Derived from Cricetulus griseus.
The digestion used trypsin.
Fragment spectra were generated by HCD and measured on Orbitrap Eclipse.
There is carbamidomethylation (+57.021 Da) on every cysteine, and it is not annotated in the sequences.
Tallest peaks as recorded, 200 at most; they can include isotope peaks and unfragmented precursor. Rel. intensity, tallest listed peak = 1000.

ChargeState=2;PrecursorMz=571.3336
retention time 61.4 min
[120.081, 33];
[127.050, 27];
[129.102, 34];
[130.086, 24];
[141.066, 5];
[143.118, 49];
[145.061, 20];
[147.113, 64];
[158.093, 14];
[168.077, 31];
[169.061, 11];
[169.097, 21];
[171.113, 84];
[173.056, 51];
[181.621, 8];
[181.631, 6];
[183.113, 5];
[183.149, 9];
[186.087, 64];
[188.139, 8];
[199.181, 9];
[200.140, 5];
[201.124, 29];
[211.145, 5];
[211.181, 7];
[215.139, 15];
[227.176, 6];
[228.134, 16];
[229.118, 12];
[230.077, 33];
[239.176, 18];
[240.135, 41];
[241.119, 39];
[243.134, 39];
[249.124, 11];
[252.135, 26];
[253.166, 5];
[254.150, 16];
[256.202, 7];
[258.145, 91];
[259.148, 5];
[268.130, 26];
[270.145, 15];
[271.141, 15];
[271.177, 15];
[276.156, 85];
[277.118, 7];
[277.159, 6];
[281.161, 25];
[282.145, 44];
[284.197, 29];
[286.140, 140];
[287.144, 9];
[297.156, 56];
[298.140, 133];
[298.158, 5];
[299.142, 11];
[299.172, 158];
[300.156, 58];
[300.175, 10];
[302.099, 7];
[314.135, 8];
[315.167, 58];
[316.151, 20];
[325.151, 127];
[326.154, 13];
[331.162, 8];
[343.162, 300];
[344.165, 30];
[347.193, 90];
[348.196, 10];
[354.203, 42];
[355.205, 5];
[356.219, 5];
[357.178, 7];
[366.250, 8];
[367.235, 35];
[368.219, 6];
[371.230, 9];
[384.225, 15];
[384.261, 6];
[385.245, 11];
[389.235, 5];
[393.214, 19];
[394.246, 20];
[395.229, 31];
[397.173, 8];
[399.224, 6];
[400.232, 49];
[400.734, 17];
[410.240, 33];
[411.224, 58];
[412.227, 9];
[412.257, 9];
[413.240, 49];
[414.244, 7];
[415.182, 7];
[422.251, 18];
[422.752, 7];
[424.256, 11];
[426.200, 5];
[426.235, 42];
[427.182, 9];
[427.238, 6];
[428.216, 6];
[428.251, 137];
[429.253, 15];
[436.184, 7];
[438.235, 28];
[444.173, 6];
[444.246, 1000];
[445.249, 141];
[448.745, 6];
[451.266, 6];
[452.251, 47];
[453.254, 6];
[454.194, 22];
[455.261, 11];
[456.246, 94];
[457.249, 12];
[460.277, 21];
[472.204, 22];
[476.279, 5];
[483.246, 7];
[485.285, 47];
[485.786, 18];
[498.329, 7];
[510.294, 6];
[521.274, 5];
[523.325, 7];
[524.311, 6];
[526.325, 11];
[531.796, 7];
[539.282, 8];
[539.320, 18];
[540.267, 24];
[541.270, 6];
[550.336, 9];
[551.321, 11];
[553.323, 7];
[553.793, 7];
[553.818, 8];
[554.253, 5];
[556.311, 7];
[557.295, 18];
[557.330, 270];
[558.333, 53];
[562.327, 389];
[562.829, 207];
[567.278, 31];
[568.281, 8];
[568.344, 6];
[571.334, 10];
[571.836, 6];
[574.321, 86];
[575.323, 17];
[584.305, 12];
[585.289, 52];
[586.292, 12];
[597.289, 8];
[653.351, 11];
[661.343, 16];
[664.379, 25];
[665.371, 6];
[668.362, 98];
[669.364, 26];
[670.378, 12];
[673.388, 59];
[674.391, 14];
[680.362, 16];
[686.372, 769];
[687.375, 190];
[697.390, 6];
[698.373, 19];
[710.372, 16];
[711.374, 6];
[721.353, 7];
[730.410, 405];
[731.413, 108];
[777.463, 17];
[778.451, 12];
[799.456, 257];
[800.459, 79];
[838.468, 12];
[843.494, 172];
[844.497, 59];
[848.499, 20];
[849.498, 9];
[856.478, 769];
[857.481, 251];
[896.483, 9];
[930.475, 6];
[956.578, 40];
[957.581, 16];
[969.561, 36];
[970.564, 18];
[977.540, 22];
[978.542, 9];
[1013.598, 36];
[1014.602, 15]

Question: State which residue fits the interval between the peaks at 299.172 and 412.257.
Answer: The gap equals 113.085 and corresponds to leucine or isoleucine (L/I), which has a residue mass of 113.084.

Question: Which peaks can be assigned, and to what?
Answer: 129.102: y1-H2O, 130.086: y1-NH3, 147.113: y1, 158.093: a2, 168.077: b2-H2O, 169.061: b2-NH3, 186.087: b2, 258.145: y2-H2O, 259.148: y2-H2O isotope, 271.141: internal GVN, 271.177: a3, 276.156: y2, 277.159: y2 isotope, 281.161: b3-H2O, 282.145: b3-NH3, 284.197: internal GLL, 299.172: b3, 300.175: b3 isotope, 347.193: y3, 348.196: y3 isotope, 384.225: internal LGVN, 384.261: a4, 394.246: b4-H2O, 395.229: b4-NH3, 412.257: b4, 422.251: y8^2, 422.752: y8^2 isotope, 428.216: internal NIAE, 451.266: b5-H2O, 452.251: b5-NH3, 453.254: b5-NH3 isotope, 460.277: y4, 550.336: b6-H2O, 551.321: b6-NH3, 556.311: y5-H2O, 557.295: y5-NH3, 562.327: parent-H2O^2, 562.829: parent-H2O^2 isotope, 568.344: b6, 571.334: parent^2, 571.836: parent^2 isotope, 574.321: y5, 575.323: y5 isotope, 664.379: b7-H2O, 673.388: y6, 674.391: y6 isotope, 730.410: y7, 731.413: y7 isotope, 777.463: b8-H2O, 778.451: b8-NH3, 843.494: y8, 844.497: y8 isotope, 848.499: b9-H2O, 849.498: b9-H2O isotope, 956.578: y9, 957.581: y9 isotope, 977.540: b10-H2O, 978.542: b10-H2O isotope, 1013.598: y10, 1014.602: y10 isotope

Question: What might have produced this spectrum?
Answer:
#1 QGLLGVNIAEK: 0.99

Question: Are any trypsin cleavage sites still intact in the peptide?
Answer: None were missed.

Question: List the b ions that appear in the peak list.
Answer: b2, b3, b4 and b6.

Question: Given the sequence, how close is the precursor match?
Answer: Theoretical m/z 571.3324; mass error +2.1 ppm.